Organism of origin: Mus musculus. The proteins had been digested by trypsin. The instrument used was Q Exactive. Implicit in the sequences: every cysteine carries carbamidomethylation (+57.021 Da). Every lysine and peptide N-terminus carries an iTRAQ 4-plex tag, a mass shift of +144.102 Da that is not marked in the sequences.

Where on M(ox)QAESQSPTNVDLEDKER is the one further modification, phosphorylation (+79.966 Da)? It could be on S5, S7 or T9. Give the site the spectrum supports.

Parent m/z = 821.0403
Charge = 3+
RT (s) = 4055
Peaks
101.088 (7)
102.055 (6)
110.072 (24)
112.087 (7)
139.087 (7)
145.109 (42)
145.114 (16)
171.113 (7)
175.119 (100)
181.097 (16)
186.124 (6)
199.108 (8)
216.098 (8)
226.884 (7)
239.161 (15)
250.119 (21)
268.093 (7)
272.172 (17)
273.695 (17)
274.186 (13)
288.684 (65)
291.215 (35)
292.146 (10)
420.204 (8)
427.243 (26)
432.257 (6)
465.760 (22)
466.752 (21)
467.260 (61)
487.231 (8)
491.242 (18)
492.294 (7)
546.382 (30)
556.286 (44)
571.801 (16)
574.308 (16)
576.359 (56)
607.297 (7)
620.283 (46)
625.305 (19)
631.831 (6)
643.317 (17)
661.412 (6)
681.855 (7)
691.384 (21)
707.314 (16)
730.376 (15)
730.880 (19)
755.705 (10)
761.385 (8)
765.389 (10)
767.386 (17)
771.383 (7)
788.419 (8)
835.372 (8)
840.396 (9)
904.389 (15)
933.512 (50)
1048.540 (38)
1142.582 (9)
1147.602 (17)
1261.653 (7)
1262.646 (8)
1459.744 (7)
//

Result: site S7, M(ox)QAESQS(ph)PTNVDLEDKER. Placement on S7 fits b5 at 707.314 and b6 at 835.372; placement on S5 does not. Compatible with y10 2+ at 681.855, y11 2+ at 730.376 and y11 at 1459.744: S7. Not compatible: T9.

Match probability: 99%
Labelled peaks: 175.119 y1 +R, 576.359 y3 +KE, 288.684 y3 2+, 691.384 y4 +D, 933.512 y6 +LE, 467.260 y6 2+, 1048.540 y7 +D, 1147.602 y8 +V, 574.308 y8 2+, 1261.653 y9 +N, 681.855 y10 2+ +T, 1459.744 y11 +P, 730.376 y11 2+, 292.146 b1 +M(ox), 420.204 b2 +Q, 491.242 b3 +A, 620.283 b4 +E, 707.314 b5 +S, 835.372 b6 +Q, 427.243 b3-CH4SO, 556.286 b4-CH4SO, 643.317 b5-CH4SO, 904.389 b7-H3PO4, 171.113 internal PT-CO, 181.097 internal PT-H2O, 199.108 internal PT, 216.098 internal SQ, 102.055 imm. E, 112.087 imm. R-NH3, 145.109 cleaved tag, 730.880 y11 2+ isotope, 1262.646 y9 isotope